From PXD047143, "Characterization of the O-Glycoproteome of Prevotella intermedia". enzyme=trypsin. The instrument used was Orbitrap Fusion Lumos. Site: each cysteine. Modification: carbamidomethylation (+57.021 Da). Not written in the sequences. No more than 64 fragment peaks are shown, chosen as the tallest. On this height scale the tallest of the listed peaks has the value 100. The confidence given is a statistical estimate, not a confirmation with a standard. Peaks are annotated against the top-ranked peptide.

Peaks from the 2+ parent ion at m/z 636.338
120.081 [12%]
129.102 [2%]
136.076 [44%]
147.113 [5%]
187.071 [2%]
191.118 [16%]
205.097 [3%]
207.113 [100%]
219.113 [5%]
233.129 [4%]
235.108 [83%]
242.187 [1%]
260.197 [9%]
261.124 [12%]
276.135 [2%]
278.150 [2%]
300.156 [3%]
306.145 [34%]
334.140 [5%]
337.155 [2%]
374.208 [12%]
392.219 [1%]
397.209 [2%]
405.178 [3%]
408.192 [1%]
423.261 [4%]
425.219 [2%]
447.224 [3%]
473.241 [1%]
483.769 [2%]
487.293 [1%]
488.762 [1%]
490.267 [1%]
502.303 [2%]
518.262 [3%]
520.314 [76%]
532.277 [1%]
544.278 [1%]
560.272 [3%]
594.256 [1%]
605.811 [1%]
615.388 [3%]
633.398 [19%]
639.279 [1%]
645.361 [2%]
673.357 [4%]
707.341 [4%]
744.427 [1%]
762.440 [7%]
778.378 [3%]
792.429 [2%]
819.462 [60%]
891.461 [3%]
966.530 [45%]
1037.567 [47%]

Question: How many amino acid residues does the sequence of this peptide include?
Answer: 11 residues.

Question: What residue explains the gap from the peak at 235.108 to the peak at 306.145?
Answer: The spacing of 71.037 matches alanine (A), whose residue mass is 71.037.

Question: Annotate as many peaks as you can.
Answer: 147.113 y1 +K, 260.197 y2 +L, 423.261 y3 +Y, 520.314 y4 +P, 633.398 y5 +L, 762.440 y6 +E, 819.462 y7 +G, 966.530 y8 +F, 483.769 y8²⁺, 1037.567 y9 +A, 235.108 b2 +AY, 306.145 b3 +A, 639.279 b6 +FGE, 129.102 y1-H2O, 242.187 y2-H2O, 502.303 y4-H2O, 744.427 y6-H2O, 207.113 a2, 278.150 a3, 187.071 int. GE, 191.118 int. AF-CO, 205.097 int. FG, 219.113 int. AF, 233.129 int. PY-CO, 261.124 int. PY, 276.135 int. AFG, 300.156 int. GEL, 334.140 int. FGE, 374.208 int. LPY, 397.209 int. GELP, 405.178 int. AFGE, 447.224 int. FGEL, 487.293 int. LPYL, 120.081 imm(F), 136.076 imm(Y)

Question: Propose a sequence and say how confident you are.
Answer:
1. AYAFGELPYLK: very high

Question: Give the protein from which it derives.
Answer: Uncharacterized protein (CLI71_09550, A0A2A6EEA7), residues 42 to 52 (shared; other genes: 5).